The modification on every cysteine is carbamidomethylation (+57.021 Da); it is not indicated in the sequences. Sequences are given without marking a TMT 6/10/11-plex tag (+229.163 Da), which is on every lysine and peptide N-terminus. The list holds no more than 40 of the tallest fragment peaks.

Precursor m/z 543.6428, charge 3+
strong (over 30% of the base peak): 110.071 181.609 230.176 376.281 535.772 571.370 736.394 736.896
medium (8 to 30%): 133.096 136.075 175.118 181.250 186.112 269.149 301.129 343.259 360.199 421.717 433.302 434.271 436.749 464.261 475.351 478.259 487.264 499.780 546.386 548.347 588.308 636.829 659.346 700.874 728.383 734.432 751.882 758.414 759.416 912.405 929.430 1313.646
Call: ILDYHVALDNAR
Posterior probability: 0.99
Modifications: only the fixed ones; Elemental formula: C70[13C]4H118N19[15N]O21; Theoretical neutral mass: 1627.8885 Da; Precursor error: +11.1 ppm; Matched intensity: 20%; Cleavages seen: 8 of 11; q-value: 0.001; Taxon: Escherichia coli; Neutral mass: 1627.907 Da; Termini: one end was not made by the enzyme; Residues the ladder does not order: L2-D3, L8-D9, N10-A11
Peak assignments: 110.071 Imm-H, 136.075 Imm-Y, 175.118 y1, 343.259 b1, 360.199 y3, 571.370 b3, 588.308 y5, 659.346 y6, 734.432 b4, 758.414 y7

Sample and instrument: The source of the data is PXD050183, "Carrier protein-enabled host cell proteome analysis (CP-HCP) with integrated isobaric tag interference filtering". Organism(s): Escherichia coli. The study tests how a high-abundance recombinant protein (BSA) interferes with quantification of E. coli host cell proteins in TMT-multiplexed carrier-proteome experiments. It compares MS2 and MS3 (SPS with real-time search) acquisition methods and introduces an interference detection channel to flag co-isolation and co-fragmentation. The sample: strain: DH5-alpha; material: cell lysate digest; medium: LB broth. Cleaved with trypsin. Acquisition details: instrument Orbitrap Fusion, fragmentation HCD.